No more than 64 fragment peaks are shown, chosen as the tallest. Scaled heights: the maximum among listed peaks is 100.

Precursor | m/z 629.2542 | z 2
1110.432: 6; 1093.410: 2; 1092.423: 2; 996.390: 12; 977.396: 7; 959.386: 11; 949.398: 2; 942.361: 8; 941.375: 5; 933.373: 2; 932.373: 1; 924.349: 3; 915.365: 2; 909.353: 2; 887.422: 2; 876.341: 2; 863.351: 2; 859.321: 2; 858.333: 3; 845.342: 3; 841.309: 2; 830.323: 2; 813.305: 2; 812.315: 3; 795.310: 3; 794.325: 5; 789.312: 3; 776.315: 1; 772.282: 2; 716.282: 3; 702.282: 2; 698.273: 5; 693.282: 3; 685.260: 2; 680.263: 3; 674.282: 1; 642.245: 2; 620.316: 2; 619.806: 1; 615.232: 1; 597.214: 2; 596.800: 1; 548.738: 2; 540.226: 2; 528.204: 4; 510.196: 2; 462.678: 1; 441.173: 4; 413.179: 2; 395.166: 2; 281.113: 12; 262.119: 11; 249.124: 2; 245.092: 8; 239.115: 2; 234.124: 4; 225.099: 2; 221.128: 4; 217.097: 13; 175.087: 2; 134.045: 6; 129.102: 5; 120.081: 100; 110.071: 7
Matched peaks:
110.071 → immonium H
120.081 → immonium F
134.045 → y1
221.128 → int(TF-CO)
225.099 → int(HS)
234.124 → a2
239.115 → int(TH)
245.092 → b2-NH3
249.124 → int(TF)
262.119 → b2
281.113 → y2
395.166 → b7++
413.179 → int(THSS)
441.173 → int(SDTH)
685.260 → b6-NH3
693.282 → y6
702.282 → b6
772.282 → b7-NH3
776.315 → y7-H2O
789.312 → b7
794.325 → y7
858.333 → b8-H2O
859.321 → b8-NH3
876.341 → b8
909.353 → y8
949.398 → a9
959.386 → b9-H2O
977.396 → b9
996.390 → y9
1092.423 → y10-H2O
1093.410 → y10-NH3
1110.432 → y10
Rank 1: FNSDTHSSTFD
Confidence: very high
Mods: none
Error: -0.6 ppm
Explained intensity: 72%
Cleavages seen: 10 of 10
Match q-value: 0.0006
Neutral mass: 1256.494 Da

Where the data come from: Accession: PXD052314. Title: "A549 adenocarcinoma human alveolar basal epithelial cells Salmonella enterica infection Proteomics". The study covers Escherichia coli and Homo sapiens. The sample: strain: A549; material: cells. No protease was added before measurement. Instrument: Orbitrap Exploris 480, HCD.